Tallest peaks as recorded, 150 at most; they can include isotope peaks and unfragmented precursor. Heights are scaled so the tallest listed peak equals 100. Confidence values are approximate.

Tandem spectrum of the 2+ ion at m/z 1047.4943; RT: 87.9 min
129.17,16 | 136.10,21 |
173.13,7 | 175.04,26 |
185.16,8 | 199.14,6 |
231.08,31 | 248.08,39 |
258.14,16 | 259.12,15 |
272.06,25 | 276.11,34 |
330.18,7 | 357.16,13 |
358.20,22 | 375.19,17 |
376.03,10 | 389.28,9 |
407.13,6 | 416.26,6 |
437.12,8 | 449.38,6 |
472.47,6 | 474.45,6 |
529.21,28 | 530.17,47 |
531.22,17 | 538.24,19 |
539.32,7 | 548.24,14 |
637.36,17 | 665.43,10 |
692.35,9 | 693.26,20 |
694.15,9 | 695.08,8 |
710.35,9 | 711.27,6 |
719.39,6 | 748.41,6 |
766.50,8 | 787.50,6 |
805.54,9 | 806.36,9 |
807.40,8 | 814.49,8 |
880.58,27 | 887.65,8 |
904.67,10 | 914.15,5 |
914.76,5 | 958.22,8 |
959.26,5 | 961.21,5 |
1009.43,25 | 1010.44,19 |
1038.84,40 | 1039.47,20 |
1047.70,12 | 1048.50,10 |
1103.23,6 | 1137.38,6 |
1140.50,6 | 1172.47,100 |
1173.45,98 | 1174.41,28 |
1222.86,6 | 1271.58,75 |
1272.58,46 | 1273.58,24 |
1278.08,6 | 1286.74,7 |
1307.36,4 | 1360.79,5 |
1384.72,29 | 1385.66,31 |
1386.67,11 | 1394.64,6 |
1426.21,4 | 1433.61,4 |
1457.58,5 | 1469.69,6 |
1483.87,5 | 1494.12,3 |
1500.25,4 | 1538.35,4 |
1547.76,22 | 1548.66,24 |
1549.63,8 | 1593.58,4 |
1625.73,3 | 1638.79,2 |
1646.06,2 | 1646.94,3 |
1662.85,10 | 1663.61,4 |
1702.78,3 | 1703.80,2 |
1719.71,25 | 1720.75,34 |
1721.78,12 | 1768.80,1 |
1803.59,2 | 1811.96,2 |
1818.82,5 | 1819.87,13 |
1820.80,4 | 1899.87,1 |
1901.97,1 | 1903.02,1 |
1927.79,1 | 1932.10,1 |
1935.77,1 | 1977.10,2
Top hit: QFVGDYLVYENEVTFDR (0.99)
Elemental formula: C96H136N22O31 | Precursor error: -0.1 ppm | Explained intensity: 59% | Cleavages seen: 14 of 16 | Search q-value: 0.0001 | Precursor neutral mass: 2092.974 Da
Peak identities: imm Y (136.10), y1+ (175.04), a2+ (248.08), b2-H2O+ (258.14), y2-H2O+ (272.06), b2+ (276.11), b3-H2O+ (357.16), b3-NH3+ (358.20), b3+ (375.19), y3+ (437.12), b5-H2O+ (529.21), b5-NH3+ (530.17), b5-NH3+ isotope (531.22), y4+ (538.24), y4+ isotope (539.32), y5+ (637.36), b6-H2O+ (692.35), b6-NH3+ (693.26), b6-NH3+ isotope (694.15), b6+ (710.35), y6-H2O+ (748.41), y6+ (766.50), y7+ (880.58), y8+ (1009.43), y8+ isotope (1010.44), prec-H2O++ (1038.84), prec-NH3++ (1039.47), y9+ (1172.47), y10+ (1271.58), y10+ isotope (1272.58), y11+ (1384.72), y11+ isotope (1385.66), b12+ (1457.58), y12+ (1547.76), y12+ isotope (1548.66), y13+ (1662.85), y14-NH3+ (1702.78), y14-NH3+ isotope (1703.80), y14+ (1719.71), y15+ (1818.82)

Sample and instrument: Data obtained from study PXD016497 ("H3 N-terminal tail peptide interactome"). Species: Xenopus laevis. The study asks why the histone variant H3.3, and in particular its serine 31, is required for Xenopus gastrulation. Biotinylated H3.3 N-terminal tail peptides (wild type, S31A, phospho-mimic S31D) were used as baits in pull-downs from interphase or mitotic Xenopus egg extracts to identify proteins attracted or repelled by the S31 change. Conditions of this sample: material: egg extract; extract: biotinylated H3.3 N-terminal tail peptide pull-down, streptavidin beads. Peptides were generated by digestion with trypsin. The mass spectrometer used was Orbitrap Fusion, with HCD as the fragmentation method. The fragment scans are low resolution (about ±0.5 m/z).